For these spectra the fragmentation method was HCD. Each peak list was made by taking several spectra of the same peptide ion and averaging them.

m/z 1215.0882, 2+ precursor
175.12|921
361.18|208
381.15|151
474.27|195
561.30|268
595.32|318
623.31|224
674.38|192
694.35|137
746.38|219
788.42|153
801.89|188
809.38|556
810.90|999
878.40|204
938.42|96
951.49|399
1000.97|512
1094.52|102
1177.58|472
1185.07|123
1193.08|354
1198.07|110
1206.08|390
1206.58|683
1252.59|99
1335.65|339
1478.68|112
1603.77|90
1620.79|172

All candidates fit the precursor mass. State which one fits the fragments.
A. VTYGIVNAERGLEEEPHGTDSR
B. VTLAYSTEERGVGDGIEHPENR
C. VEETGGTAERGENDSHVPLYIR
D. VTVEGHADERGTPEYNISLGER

Answer D: VTVEGHADERGTPEYNISLGER.

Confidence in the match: 0.99
Peaks accounted for: 175.12 -> y1; 361.18 -> y3; 381.15 -> GHAD internal; 474.27 -> y4; 561.30 -> y5; 595.32 -> a6; 623.31 -> b6; 674.38 -> y6; 694.35 -> b7; 746.38 -> y13^2; 788.42 -> y7; 801.89 -> y14-18^2; 809.38 -> b8; 810.90 -> y14^2; 878.40 -> b16^2; 938.42 -> b9; 951.49 -> y8; 1000.97 -> y18^2; 1094.52 -> b10; 1177.58 -> y10; 1206.08 -> precursor-18^2; 1206.58 -> precursor-17^2; 1252.59 -> b12; 1335.65 -> y12; 1478.68 -> b14; 1603.77 -> y14-17; 1620.79 -> y14